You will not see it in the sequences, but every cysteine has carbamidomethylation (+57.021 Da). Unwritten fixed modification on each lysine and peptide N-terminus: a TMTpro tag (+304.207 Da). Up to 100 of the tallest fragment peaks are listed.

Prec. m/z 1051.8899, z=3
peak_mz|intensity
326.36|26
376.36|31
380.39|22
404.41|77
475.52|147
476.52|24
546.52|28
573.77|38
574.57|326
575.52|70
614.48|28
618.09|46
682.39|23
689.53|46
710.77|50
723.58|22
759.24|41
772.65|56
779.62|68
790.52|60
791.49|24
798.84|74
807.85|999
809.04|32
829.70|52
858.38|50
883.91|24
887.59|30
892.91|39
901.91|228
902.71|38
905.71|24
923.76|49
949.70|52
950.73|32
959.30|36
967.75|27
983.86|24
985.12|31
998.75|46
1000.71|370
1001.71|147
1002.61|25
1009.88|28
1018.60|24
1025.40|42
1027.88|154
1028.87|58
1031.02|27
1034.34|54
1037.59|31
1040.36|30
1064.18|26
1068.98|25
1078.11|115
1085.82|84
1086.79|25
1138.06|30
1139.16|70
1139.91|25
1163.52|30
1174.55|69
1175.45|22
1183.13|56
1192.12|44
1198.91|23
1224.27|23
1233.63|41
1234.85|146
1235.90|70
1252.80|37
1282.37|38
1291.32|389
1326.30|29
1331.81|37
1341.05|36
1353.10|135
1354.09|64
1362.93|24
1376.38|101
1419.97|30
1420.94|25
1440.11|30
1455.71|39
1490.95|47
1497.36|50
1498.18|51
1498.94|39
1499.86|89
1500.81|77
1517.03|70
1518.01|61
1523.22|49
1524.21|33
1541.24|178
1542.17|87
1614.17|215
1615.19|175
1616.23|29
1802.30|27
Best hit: VAVPTGPTPLDSTPPGGAPHPLTGQEEAR
Confidence: almost certain
Modifications: only the fixed ones
Chemical formula: C132[13C]7H222N36[15N]2O45
Theoretical neutral mass: 3152.6427 Da
Mass error: +1.6 ppm
Intensity explained: 62%
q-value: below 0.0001
Species: Homo sapiens
Neutral mass: 3152.648 Da
Order not shown by the fragments: P4-G6, P7-T8, P9-L10, G17-A18, P19-H20, P21-L22, G24-R29
Ions assigned:
b_1	404.41
b_2	475.52
b_2 13C	476.52
a_3	546.52
b_3	574.57
b_3 13C	575.52
y_5-H2O	614.48
y_6	689.53
y_14++	710.77
y_15++	759.24
y_7	790.52
y_7 13C	791.49
y_16++	807.85
b_6	829.70
y_17++	858.38
y_18++	901.91
y_19++	959.30
y_9	1000.71
y_9 13C	1001.71
b_8	1027.88
b_8 13C	1028.87
y_23++	1163.52
y_11	1234.85
y_11 13C	1235.90
b_11	1353.10
b_11 13C	1354.09
y_13	1362.93
y_14	1419.97
y_14 13C	1420.94
b_12	1440.11
y_15-NH3	1499.86
y_15-NH3 13C	1500.81
y_15	1517.03
y_15 13C	1518.01
b_13	1541.24
b_13 13C	1542.17
y_16	1614.17
y_16 13C	1615.19

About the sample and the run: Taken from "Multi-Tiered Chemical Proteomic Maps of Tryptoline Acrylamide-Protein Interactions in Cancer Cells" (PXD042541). Organism(s): Homo sapiens. Recorded for this sample: strain: Ramos; material: cells. Proteolytic enzyme: trypsin. How were the ions fragmented? By CID. Fragment tolerance: 0.5 m/z.